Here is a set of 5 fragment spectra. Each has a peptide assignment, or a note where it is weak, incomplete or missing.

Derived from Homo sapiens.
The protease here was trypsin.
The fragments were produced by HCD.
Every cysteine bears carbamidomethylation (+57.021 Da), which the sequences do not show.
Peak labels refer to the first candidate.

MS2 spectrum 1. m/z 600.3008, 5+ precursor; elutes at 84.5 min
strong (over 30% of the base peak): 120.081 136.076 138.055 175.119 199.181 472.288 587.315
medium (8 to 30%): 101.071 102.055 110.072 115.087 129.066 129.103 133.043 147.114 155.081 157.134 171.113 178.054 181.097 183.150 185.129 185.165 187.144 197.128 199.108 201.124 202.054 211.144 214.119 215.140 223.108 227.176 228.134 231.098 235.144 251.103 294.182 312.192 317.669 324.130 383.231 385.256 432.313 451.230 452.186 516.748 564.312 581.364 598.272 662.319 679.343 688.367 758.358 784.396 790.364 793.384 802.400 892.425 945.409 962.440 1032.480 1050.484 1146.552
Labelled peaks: 175.119 (y1), 385.256 (y3), 472.288 (y4), 587.315 (y5), 688.367 (y6), 802.400 (y7), 962.440 (y8), 1146.552 (y10), 324.130 (b3), 452.186 (b4), 662.319 (b6), 892.425 (b8), 1050.484 (b10), 228.134 (y4-NH3(2+)), 784.396 (y7-H2O), 945.409 (y8-NH3), 1032.480 (b10-H2O), 516.748 (b10-H2O(2+)), 598.272 (b11-H2O(2+)), 157.134 (IA-CO internal), 171.113 (PT-CO internal), 181.097 (PT-H2O internal), 183.150 (PL-CO internal), 185.129 (IA internal), 187.144 (LT-CO internal), 197.128 (LT-H2O internal), 199.108 (PT internal), 211.144 (PL internal), 214.119 (VN internal), 215.140 (LT internal), 223.108 (SY-CO internal), 231.098 (TE internal), 251.103 (SY internal), 294.182 (PLT-H2O internal), 312.192 (PLT internal), 383.231 (PTIA internal), 101.071 (imm Q), 102.055 (imm E), 110.072 (imm H), 133.043 (imm C(cam)), 136.076 (imm Y)
Leading candidate: ADHQPLTEASYVNLPTIALCNTDSPLR as its M+1 isotope - likely; alternatively ADHQPLTEASYVN(+0.98)LPTIALCNTDSPLR - long shot
Measured neutral mass: 2996.468 Da (M+1 peak)

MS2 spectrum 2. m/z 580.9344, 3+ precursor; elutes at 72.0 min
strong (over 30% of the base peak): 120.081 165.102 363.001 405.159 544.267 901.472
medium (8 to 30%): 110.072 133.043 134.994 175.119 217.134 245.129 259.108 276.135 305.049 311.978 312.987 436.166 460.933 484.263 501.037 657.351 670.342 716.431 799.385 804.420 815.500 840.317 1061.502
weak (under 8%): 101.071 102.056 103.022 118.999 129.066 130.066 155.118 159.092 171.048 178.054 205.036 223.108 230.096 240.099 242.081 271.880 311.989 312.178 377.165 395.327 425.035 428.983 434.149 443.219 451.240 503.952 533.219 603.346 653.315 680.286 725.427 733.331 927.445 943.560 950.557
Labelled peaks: 175.119 (y1), 312.178 (y2), 443.219 (y3), 544.267 (y4), 657.351 (y5), 804.420 (y6), 901.472 (y7), 451.240 (y7(2+)), 1061.502 (y8), 653.315 (y10(2+)), 733.331 (y11(2+)), 276.135 (b2), 436.166 (b3), 533.219 (b4), 680.286 (b5), 840.317 (b6), 259.108 (b2-NH3), 217.134 (PF-CO internal), 245.129 (PF internal), 405.159 (CPF internal), 101.071 (imm Q), 110.072 (imm H), 120.081 (imm F), 133.043 (imm C(cam))
Leading candidate: FQCPFCPFLTMHR - near certain
Modifications: only the fixed ones
Intensity explained: 63%
Measured neutral mass: 1739.781 Da
Residues the ladder does not order: F1-Q2

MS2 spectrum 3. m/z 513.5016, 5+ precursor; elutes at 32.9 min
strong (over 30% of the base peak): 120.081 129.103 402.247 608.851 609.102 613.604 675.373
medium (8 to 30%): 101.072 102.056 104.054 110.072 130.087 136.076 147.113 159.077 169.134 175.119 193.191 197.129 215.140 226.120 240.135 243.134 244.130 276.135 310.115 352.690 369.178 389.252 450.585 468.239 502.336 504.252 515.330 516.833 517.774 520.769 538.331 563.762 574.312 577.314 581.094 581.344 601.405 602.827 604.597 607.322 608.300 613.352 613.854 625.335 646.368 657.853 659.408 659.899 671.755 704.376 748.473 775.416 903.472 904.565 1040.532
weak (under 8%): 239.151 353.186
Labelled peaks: 147.113 (y1), 389.252 (y3), 502.336 (y4), 601.405 (y5), 748.473 (y6), 904.565 (y8), 516.833 (y9(2+)), 243.134 (b2), 468.239 (b9(2+)), 517.774 (b10(2+)), 574.312 (b11(2+)), 129.103 (y1-H2O), 130.087 (y1-NH3), 215.140 (a2), 310.115 (GDH internal), 102.056 (imm E), 110.072 (imm H), 120.081 (imm F)
Leading candidate: IEGDHGARVVLVAVDKGVFVLNKK - near certain
Modifications: none
Intensity explained: 38%
Measured neutral mass: 2562.472 Da
Residues the ladder does not order: I1-E2, G3-V9, V12-D15, G17-V18, N22-K23

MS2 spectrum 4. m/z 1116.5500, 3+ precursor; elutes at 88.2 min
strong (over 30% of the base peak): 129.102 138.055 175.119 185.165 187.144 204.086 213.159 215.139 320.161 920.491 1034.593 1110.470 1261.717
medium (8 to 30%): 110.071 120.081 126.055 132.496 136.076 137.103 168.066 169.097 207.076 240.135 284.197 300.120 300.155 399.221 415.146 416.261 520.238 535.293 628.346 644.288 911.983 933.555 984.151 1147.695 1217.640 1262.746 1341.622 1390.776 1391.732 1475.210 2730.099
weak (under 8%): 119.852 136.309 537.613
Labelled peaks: 175.119 (y1), 416.261 (y3), 933.555 (y7), 1034.593 (y8), 1147.695 (y9), 1261.717 (y10), 1390.776 (y11), 920.491 (y15(2+)), 1217.640 (y20(2+)), 1475.210 (y25(2+)), 213.159 (b2), 284.197 (b3), 399.221 (b4), 911.983 (y15-NH3(2+)), 185.165 (a2), 187.144 (LT-CO internal), 215.139 (LT internal), 300.120 (DPS internal), 300.155 (LAD internal), 415.146 (DPSD internal), 644.288 (PSDDTK internal), 110.071 (imm H), 120.081 (imm F), 136.076 (imm Y)
Leading candidate: VLADPSDDTKGFFDPNTHENLTYLQLLQR - very likely
Modifications: none
Intensity explained: 61%
Measured neutral mass: 3346.628 Da
Residues the ladder does not order: V1-L2, P5-T9, K10-D14, P15-H18, Y23-L26, L27-Q28

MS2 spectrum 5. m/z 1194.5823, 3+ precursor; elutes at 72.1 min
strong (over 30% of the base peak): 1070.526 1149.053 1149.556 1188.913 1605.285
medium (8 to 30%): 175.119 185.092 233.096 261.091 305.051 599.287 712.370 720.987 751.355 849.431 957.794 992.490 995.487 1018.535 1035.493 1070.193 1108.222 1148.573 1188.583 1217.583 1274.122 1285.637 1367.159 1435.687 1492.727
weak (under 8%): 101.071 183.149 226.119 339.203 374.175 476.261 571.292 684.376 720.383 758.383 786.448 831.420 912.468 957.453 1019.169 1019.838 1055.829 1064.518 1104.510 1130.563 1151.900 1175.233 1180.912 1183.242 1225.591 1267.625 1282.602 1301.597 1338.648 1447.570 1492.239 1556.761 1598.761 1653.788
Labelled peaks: 175.119 (y1), 786.448 (y7), 1018.535 (y9), 758.383 (y13(2+)), 992.490 (y18(2+)), 1149.053 (y21(2+)), 1217.583 (y22(2+)), 1274.122 (y23(2+)), 1338.648 (y24(2+)), 1367.159 (y25(2+)), 1435.687 (y26(2+)), 1492.239 (y27(2+)), 1070.193 (y30(3+)), 261.091 (b2), 374.175 (b3), 599.287 (b6), 712.370 (b7), 849.431 (b8), 1035.493 (b10), 1148.573 (b11), 1285.637 (b12), 1598.761 (b15), 1282.602 (b24(2+)), 831.420 (b8-H2O), 1130.563 (b11-H2O), 1267.625 (b12-H2O), 233.096 (a2), 571.292 (a6), 684.376 (a7), 1188.583 (precursor-H2O(3+)), 1188.913 (precursor-NH3(3+)), 185.092 (PS internal), 226.119 (PGA internal), 339.203 (LPGA internal), 476.261 (PGALH internal), 1070.526 (y30(3+) isotope), 1149.556 (y21(2+) isotope), 1492.727 (y27(2+) isotope)
Leading candidate: EMLPGALHGELHPSEGPWGAPREDMTPLNLSSR - very likely
Modifications: none
Intensity explained: 81%
Measured neutral mass: 3580.725 Da
Residues the ladder does not order: E1-M2, P4-A6, P13-E15, G16-A20, P21-D24, M25-T26, P27-S32